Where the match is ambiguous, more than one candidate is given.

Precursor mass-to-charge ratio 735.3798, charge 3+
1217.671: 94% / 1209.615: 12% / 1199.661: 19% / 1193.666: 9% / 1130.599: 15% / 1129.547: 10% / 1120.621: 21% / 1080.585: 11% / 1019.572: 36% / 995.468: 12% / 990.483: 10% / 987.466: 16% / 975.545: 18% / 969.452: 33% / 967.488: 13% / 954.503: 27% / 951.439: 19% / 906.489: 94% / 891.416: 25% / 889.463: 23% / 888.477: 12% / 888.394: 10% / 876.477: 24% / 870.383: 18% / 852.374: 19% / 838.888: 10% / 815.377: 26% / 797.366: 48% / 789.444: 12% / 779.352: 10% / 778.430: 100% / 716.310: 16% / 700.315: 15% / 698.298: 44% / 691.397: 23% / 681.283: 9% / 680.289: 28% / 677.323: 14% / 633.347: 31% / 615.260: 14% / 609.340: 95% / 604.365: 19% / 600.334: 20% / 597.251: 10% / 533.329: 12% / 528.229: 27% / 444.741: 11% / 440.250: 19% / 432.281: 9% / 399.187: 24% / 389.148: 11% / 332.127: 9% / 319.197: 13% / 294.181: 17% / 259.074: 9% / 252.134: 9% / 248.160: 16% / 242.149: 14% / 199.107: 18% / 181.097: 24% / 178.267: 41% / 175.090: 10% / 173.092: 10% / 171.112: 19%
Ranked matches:
  ATPATEESTVPTIQSSATLATK - 99%
PTMs: none; Mass error: -2.0 ppm; Share of listed intensity explained: 60%; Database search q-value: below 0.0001; Precursor neutral mass: 2203.118 Da; Order taken from the database: A1-T2, P3-E7, S8-T9, T21-K22
Explained peaks: internal TP-28 at 171.11, b2 at 173.09, internal TP-18 at 181.10, internal TP at 199.11, a3 at 242.15, y2 at 248.16, b3-18 at 252.13, y3 at 319.20, internal PATE at 399.19, y4 at 432.28, internal PTIQ at 440.25, y9-18(2+) at 444.74, internal PATEE at 528.23, y5 at 533.33, y12-18(2+) at 600.33, y6 at 604.37, y12(2+) at 609.34, internal PATEES at 615.26, y7 at 691.40, b7 at 700.32, y8 at 778.43, b9-18 at 870.38, b9 at 888.39, y9-18 at 888.48, y9-17 at 889.46, y9 at 906.49, b10-18 at 969.45, b10 at 987.47, y10 at 1019.57, y11 at 1120.62, y12-18 at 1199.66, y12 at 1217.67
Probable co-eluting peptide: TKEQANAVSEAVVSSVNTVAAK (3+, m/z 735.06): y8 at 789.44, y9 at 876.48, y10 at 975.55, b11 at 1129.55

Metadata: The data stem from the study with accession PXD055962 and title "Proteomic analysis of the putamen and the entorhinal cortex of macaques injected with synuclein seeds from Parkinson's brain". The sample: organism: Papio (baboon). Protease used: trypsin. Mass spectrometer: Orbitrap Fusion Lumos. Fragmentation method: HCD.